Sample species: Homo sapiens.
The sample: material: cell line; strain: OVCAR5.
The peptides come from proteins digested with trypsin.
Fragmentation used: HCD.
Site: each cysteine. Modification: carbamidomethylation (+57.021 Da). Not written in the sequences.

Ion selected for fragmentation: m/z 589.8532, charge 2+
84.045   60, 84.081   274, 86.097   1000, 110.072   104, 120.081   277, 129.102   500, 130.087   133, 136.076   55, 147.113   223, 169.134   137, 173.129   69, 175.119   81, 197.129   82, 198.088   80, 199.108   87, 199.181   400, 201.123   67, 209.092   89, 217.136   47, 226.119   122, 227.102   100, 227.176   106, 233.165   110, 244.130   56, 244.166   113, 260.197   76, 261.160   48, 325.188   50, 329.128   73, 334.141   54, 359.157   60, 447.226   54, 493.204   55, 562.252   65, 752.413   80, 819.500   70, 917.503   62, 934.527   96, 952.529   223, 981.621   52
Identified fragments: 147.11 [y1]; 752.41 [y6]; 952.53 [y8]; 227.18 [b2]; 129.10 [y1-H2O]; 130.09 [y1-NH3]; 934.53 [y8-H2O]; 199.18 [a2]; 173.13 [internal IS-CO]; 201.12 [internal IS]; 233.17 [internal LF-CO]; 261.16 [internal LF]; 84.05 [immonium Q-NH3]; 84.08 [immonium K-NH3]; 86.10 [immonium L/I]; 120.08 [immonium F]
Best hit: LISLFQAMKK, probability 0.90
Modified residues: none; Calculated mass: 1177.6893 Da; Mass error: +2.2 ppm; Organism: Homo sapiens; Neutral mass: 1177.692 Da; Order not fixed by the main ion series: S3-L4, F5-K9